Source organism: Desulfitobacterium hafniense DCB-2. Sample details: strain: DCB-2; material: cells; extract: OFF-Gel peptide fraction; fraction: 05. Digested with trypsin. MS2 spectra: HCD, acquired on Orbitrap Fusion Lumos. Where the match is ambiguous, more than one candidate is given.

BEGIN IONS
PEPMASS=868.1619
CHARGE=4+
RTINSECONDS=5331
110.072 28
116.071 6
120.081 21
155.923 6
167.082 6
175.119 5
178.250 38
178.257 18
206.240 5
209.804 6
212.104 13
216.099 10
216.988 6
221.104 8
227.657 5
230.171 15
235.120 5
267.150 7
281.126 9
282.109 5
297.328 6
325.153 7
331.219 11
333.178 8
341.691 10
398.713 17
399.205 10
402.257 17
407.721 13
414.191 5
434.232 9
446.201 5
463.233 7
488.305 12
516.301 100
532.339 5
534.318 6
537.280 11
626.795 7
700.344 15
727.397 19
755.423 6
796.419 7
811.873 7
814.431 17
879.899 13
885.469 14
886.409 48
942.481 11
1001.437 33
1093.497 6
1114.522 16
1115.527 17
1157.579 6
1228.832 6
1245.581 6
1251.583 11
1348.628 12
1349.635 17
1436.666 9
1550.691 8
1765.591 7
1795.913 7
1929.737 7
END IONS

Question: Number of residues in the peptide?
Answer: 30 residues in total.

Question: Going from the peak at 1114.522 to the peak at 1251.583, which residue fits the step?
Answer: gap=137.061; residue=histidine (H); residue mass=137.059

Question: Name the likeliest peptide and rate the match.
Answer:
1. (tmt)-TANPNSAGSQFFLM(ox)HADSPHLDGQ(deam)YASFGR (good, 95%)

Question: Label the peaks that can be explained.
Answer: 516.301 is b_3 | 886.409 is y_8 | 1001.437 is y_9 | 110.072 is imm H | 120.081 is imm F | 727.397 is b_5 | 1349.635 is y_12 isotope | 402.257 is b_2 | 814.431 is b_6 | 1115.527 is y_10 isotope | 1114.522 is y_10 | 230.171 is intact tag | 700.344 is y_6 | 885.469 is b_7 | 879.899 is y_16++ | 212.104 is int. NP | 1348.628 is y_12 | 488.305 is a_3 | 1251.583 is y_11 | 331.219 is b_1 | 537.280 is y_5 | 942.481 is b_8 | 216.099 is int. SQ | 1550.691 is y_14 | 463.233 is int. PHLD | 796.419 is b_6-H2O | 1157.579 is b_10 | 175.119 is y_1 | 235.120 is int. PH

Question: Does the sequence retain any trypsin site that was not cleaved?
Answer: There are none.

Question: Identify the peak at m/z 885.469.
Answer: That's b_7 at m/z 885.469, in other words the first 7 residues (TANPNSA), charge 1+.

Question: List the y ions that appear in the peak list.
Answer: y1, y5, y6, y8, y9, y10, y11, y12, y14 and y16.